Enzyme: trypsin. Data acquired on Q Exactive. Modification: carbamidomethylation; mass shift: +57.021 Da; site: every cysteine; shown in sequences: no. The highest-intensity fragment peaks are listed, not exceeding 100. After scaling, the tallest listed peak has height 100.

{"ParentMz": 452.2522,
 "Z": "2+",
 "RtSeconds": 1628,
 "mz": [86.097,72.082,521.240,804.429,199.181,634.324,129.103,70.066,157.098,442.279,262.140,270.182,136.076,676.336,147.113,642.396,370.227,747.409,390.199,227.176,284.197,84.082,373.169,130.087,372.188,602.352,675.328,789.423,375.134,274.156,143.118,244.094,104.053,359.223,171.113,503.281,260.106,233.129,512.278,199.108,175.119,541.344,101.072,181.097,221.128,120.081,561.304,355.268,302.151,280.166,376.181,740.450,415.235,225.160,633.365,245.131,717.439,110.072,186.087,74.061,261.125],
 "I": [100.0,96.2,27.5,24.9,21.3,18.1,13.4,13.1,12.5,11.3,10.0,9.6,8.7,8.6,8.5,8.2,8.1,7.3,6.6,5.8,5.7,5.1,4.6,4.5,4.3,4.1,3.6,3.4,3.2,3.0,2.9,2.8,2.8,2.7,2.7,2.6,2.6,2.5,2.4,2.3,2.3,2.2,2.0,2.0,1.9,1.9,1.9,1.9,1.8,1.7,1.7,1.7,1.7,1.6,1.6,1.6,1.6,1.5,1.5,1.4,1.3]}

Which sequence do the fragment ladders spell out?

The precursor's neutral mass is 902.490 Da, given m/z 452.2522 and charge 2+.

y series, C-terminal end first, starting from the mass of water plus a proton (19.018):
y1 147.113: +128.095 = K
y2 262.140: +115.027 = D
y3 390.199: +128.059 = Q
y4 521.240: +131.041 = M
y5 634.324: +113.084 = L/I
y6 747.409: +113.085 = L/I
y7 804.429: +57.020 = G
End of the y ladder to MH+: 99.07 = V

b ions, from the N-terminus, starting at a proton (1.007):
b ion 157.098: +156.091 = possibly R, or G + V (order not shown)
b ion 270.182: +113.084 = L/I

The match is the peptide VGLIMQDK. Its calculated mass is 902.490 Da. Telling L from I takes more than these masses.

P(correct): 99%
Peak annotations:
m/z 72.08: immonium V
m/z 84.08: immonium K-NH3
m/z 86.10: immonium L/I
m/z 101.07: immonium Q
m/z 104.05: immonium M
m/z 129.10: a2
m/z 130.09: y1-NH3
m/z 143.12: internal-GL-CO
m/z 147.11: y1
m/z 157.10: b2
m/z 171.11: internal-GL
m/z 199.18: internal-LI-CO
m/z 227.18: internal-LI
m/z 244.09: internal-QD
m/z 245.13: internal-IM
m/z 260.11: internal-MQ
m/z 261.13: y4++
m/z 262.14: y2
m/z 270.18: b3
m/z 284.20: internal-GLI
m/z 372.19: y3-H2O
m/z 373.17: y3-NH3
m/z 375.13: internal-MQD
m/z 390.20: y3
m/z 415.24: internal-GLIM
m/z 521.24: y4
m/z 634.32: y5
m/z 747.41: y6
m/z 804.43: y7